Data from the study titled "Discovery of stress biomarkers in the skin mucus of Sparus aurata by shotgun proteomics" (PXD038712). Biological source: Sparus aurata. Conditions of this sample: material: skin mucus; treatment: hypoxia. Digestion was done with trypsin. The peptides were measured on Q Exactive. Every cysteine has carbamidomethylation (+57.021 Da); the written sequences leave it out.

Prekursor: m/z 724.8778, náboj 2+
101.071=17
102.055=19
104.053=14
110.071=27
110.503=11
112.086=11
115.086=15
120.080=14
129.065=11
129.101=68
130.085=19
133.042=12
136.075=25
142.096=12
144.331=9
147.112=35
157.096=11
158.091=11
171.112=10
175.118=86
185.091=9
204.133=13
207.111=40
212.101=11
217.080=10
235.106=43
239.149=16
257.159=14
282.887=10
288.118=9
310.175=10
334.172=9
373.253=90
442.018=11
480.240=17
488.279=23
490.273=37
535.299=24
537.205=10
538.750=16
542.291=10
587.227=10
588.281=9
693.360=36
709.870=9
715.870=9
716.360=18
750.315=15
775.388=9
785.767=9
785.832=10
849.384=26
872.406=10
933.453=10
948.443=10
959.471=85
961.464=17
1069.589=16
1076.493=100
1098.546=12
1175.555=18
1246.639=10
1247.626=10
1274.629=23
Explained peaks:
mz,ion
175.118,y1
373.253,y3
488.279,y4
775.388,y7
959.471,y9
480.240,y9^2+
235.106,b2
334.172,b3
490.273,b4
961.464,b9
1076.493,b10
538.750,b10^2+
1175.555,b11
588.281,b11^2+
1274.629,b12
158.091,y1-17
257.159,y2-17
1098.546,y10-17
207.111,a2
1246.639,a12
715.870,p-18^2+
716.360,p-17^2+
157.096,internal PS-28
185.091,internal PS
288.118,internal GTE
587.227,internal PSGTED
102.055,immonium E
112.086,immonium R-17
120.080,immonium F
Sequence: SFVRPSGTEDVVR, 0.99
Mods: none
Monoisotopic mass: 1447.7419 Da
Precursor error: -0.6 ppm
Explained intensity: 58%
Bonds covered: 8 of 12
Observed mass: 1447.741 Da
Order taken from the database: S1-F2, P5-S6, G7-E9